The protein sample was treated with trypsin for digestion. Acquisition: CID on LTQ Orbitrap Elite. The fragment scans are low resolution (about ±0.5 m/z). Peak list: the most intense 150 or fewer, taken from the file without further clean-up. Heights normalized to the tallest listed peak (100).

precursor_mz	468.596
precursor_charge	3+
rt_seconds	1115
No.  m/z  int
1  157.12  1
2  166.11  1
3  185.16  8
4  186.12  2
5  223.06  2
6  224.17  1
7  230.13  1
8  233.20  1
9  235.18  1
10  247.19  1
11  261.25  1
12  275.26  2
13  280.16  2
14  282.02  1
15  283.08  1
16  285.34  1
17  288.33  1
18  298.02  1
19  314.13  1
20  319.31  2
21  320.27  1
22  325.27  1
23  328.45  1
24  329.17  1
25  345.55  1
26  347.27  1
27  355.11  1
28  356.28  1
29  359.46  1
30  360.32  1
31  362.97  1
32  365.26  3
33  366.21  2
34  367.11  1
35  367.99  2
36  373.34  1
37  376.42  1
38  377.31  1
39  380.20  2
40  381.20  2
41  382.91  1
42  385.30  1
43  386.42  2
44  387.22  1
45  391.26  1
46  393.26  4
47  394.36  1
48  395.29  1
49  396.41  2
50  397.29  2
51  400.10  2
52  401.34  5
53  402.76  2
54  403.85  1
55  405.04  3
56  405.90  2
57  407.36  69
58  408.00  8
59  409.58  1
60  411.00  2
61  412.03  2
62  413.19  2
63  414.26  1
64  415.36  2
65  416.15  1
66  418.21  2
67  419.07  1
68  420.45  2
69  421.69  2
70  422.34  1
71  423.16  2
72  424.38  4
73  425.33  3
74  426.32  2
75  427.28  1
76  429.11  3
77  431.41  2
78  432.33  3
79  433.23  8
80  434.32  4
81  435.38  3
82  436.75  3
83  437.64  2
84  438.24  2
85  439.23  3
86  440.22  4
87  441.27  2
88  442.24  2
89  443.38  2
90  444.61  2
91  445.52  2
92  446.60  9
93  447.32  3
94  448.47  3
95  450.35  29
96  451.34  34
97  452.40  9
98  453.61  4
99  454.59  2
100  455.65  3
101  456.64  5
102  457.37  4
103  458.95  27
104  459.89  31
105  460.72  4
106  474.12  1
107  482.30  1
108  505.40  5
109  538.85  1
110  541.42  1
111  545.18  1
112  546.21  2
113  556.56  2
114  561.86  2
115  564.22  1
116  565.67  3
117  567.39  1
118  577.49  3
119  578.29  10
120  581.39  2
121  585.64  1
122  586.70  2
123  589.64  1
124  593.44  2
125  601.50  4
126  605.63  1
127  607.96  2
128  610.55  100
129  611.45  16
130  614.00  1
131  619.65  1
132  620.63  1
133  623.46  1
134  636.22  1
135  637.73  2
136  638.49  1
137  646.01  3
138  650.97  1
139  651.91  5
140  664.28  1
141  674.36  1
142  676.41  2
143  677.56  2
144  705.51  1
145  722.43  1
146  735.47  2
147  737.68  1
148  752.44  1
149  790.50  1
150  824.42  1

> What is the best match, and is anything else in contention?
IAPTISTSKDDKK, probability 0.90

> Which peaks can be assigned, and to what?
185.16 (b2); 365.26 (b4-H2O); 407.36 (y11+++); 450.35 (b9++); 505.40 (y4); 610.55 (y11++); 646.01 (y12++)

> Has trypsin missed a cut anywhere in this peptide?
No cut occurred after K9 and K12, so the count is 2.

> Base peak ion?
m/z 610.55: y11++, the last 11 residues (PTISTSKDDKK), charge 2+.